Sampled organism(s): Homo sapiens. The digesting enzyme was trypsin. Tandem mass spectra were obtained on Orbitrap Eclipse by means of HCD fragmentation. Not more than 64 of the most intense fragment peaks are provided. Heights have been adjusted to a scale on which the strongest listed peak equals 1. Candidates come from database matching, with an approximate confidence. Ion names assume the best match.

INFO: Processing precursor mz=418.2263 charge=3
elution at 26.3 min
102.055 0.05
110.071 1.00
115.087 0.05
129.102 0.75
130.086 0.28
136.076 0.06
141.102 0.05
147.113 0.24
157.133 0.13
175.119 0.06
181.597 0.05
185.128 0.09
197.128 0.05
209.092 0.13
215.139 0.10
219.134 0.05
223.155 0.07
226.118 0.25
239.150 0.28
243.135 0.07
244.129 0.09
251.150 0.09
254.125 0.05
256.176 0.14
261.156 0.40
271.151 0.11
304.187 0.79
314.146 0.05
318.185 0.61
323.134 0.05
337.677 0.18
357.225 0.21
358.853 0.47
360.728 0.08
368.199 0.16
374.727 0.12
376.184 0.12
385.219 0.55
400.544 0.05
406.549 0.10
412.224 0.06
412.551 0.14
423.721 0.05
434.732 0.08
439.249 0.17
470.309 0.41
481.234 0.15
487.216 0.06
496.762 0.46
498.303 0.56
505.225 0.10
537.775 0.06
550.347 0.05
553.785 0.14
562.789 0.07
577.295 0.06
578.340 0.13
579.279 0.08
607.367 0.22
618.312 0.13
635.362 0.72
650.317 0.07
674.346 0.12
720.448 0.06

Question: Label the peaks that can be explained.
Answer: 147.113: y1 +K, 578.340: y5, 635.362: y6 +G, 318.185: y6++, 374.727: y7++ +L, 439.249: y8++ +E, 376.184: b3 +FDI, 505.225: b4 +E, 618.312: b5 +L, 553.785: b10++, 129.102: y1-H2O, 130.086: y1-NH3, 487.216: b4-H2O, 412.224: precursor-H2O+++, 412.551: precursor-NH3+++, 271.151: int. GRG, 102.055: Imm-E

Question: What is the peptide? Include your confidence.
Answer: FDIELGRGAFK (fairly confident, 90%); FIDELGRGAFK (doubtful, 5%)

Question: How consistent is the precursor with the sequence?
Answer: Calc. m/z 418.2277, error -3.3 ppm.

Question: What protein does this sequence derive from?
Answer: Serine/threonine-protein kinase WNK3 (WNK3, Q9BYP7), residues 149 to 159.

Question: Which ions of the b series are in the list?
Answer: b3, b4, b5 and b10.

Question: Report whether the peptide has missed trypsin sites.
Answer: It contains 1, located after R7.